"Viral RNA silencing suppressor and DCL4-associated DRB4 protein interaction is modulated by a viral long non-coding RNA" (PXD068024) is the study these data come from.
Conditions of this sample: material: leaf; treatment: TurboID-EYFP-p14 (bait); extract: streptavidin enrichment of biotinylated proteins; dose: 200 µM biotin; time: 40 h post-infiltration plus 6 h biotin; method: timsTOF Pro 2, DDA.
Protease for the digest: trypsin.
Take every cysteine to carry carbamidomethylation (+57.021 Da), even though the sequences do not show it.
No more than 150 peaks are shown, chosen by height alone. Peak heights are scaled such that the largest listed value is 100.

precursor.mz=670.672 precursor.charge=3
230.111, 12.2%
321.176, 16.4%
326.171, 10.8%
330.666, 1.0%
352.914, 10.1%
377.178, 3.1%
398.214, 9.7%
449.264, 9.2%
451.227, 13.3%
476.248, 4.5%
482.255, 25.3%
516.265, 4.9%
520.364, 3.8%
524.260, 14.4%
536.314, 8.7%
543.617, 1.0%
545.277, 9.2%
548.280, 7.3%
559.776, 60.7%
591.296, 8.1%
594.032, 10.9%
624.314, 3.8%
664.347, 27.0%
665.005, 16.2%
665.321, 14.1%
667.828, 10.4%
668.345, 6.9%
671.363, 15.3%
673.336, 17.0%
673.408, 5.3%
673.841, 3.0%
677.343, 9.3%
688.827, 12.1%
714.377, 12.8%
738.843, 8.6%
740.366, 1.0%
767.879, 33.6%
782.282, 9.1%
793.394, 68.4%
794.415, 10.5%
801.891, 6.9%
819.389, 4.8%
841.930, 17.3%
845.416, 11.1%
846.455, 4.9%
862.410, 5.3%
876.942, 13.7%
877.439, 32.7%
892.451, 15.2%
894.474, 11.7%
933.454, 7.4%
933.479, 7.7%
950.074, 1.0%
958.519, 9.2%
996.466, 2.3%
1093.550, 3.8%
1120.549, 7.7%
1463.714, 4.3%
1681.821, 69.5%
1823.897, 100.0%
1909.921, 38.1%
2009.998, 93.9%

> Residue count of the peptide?
Residues: 19.

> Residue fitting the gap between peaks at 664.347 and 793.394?
The residue mass of glutamate (E) is 129.043, which matches the gap of 129.047.

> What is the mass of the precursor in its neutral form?
Subtract 1.00728 from the m/z and multiply the result by 3: 2008.994 Da.

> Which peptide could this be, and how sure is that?
1) VSAAFAEKNEAVEELTSSK (secure, 99%)

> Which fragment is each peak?
| m/z | ion |
|---|---|
| 230.111 | int. SAA |
| 321.176 | y3 |
| 377.178 | int. SAAF |
| 451.227 | b9-NH3²⁺ |
| 476.248 | b5 |
| 482.255 | y9²⁺ |
| 524.260 | b10²⁺ |
| 559.776 | b11²⁺ |
| 664.347 | y6 |
| 665.005 | precursor-NH3³⁺ |
| 665.321 | b13-NH3²⁺ |
| 767.879 | y14²⁺ |
| 793.394 | y7 |
| 845.416 | b16²⁺ |
| 876.942 | y16²⁺ |
| 892.451 | y8 |
| 1463.714 | y13 |
| 1681.821 | y15 |
| 1823.897 | y17 |
| 2009.998 | precursor |

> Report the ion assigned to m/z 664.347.
m/z 664.347 is due to y6, that is, the last 6 residues (ELTSSK), charge 1+.